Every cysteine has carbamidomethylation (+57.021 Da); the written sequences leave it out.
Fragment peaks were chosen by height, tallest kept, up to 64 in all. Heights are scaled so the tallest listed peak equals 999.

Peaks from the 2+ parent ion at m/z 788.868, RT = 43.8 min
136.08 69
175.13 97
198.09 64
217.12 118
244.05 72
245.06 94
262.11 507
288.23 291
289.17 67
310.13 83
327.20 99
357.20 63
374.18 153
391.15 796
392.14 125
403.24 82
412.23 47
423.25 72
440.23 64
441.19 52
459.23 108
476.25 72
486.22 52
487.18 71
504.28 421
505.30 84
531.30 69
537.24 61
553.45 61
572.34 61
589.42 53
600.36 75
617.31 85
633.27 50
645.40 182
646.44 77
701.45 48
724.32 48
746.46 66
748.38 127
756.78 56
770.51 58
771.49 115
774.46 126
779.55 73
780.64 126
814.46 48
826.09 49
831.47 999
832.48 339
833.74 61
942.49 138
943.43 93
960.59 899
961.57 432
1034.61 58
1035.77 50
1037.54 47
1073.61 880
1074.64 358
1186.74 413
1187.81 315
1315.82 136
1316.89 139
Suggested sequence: M(ox)NELLEGENQDLR [99%]
Calculated mass: 1575.7199 Da
Share of listed intensity explained: 81%
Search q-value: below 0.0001
From protein: Cyclic nucleotide-binding domain-containing protein (TGME49_219070, S8EN17)
Species: Toxoplasma gondii
Order taken from the database: M1-N2
Assignments: 175.13: y1 +R; 288.23: y2 +L; 403.24: y3 +D; 531.30: y4 +Q; 645.40: y5 +N; 774.46: y6 +E; 831.47: y7 +G; 960.59: y8 +E; 1073.61: y9 +L; 537.24: y9^2+; 1186.74: y10 +L; 1315.82: y11 +E; 262.11: b2 +M(ox)N; 391.15: b3 +E; 504.28: b4 +L; 617.31: b5 +L; 746.46: b6 +E; 814.46: y7-NH3; 942.49: y8-H2O; 244.05: b2-H2O; 245.06: b2-NH3; 374.18: b3-NH3; 486.22: b4-H2O; 487.18: b4-NH3; 600.36: b5-NH3; 476.25: a4; 589.42: a5; 392.14: b3 isotope; 505.30: b4 isotope; 646.44: y5 isotope; 832.48: y7 isotope; 961.57: y8 isotope; 1074.64: y9 isotope; 1187.81: y10 isotope; 1316.89: y11 isotope

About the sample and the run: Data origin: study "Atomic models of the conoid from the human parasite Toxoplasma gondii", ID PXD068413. Material from Toxoplasma gondii was analysed. Digest: trypsin. For these measurements the instrument was Orbitrap Eclipse. Low-resolution MS/MS; allow 0.5 m/z on fragment masses.